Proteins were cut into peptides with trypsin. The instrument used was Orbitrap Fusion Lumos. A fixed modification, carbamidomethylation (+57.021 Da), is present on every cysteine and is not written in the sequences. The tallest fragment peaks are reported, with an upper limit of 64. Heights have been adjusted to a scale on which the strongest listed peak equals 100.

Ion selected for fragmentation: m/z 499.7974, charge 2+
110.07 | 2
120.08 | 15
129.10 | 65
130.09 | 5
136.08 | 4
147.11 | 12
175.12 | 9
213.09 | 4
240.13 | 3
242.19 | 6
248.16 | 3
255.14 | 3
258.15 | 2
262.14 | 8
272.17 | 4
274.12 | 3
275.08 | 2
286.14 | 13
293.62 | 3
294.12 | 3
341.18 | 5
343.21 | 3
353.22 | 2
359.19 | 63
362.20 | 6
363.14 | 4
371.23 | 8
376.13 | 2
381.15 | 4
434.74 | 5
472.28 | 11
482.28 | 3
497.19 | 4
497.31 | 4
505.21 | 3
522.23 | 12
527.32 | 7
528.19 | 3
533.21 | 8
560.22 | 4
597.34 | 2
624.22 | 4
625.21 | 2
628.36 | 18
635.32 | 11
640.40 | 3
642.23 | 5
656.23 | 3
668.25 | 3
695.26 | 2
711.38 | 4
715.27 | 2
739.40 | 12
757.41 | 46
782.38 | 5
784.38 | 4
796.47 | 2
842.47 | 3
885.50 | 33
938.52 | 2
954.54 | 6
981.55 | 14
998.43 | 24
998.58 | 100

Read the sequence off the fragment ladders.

The precursor, m/z 499.7974 with charge state 2+, has neutral mass 997.580 Da.

The y series goes from the C-terminus, and its starting value is water plus a proton (19.018):
y1 147.11: +128.09 = K
y2 262.14: +115.03 = D
y3 359.19: +97.05 = P
y4 472.28: +113.09 = L/I
y6 628.36: +156.08 = a gap consistent with G + V
y7 757.41: +129.05 = E
y8 885.50: +128.09 = K
Last y -> MH+ (whole peptide): 113.09 = L/I

Beginning at a proton (1.007), read the b ions from the N-terminus:
b2 242.19: +241.18 = a gap consistent with K + L/I
b3 371.23: +129.04 = E
b 527.32: +156.09 = a gap consistent with R, or G + V
b 640.40: +113.08 = L/I
End of the b ladder to MH+ - H2O: 340.18 = an unassigned stretch

Sequence with mass gaps: LKE[gap 156.09]LPDK. Each L may be isoleucine.

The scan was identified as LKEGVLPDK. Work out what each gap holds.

156.09 = GV (calculated 156.090)
The whole peptide comes to 997.581 Da, against 997.580 measured.

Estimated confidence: 99%
Peak labels:
129.10	y1-H2O
359.19	y3
757.41	y7
885.50	y8
628.36	y6
286.14	EGV internal
739.40	y7-H2O
147.11	y1
472.28	y4
262.14	y2
371.23	b3
527.32	b5
242.19	b2
130.09	y1-NH3
434.74	y8-NH3++
341.18	y3-H2O
640.40	b6
353.22	b3-H2O
Probable second peptide in the scan: EHNM(ox)NAFLCNTK [z=3] - y2 248.16, y3 362.20, b3 381.15, y4 522.23, b4 528.19, y5 635.32, b5 642.23, y6 782.38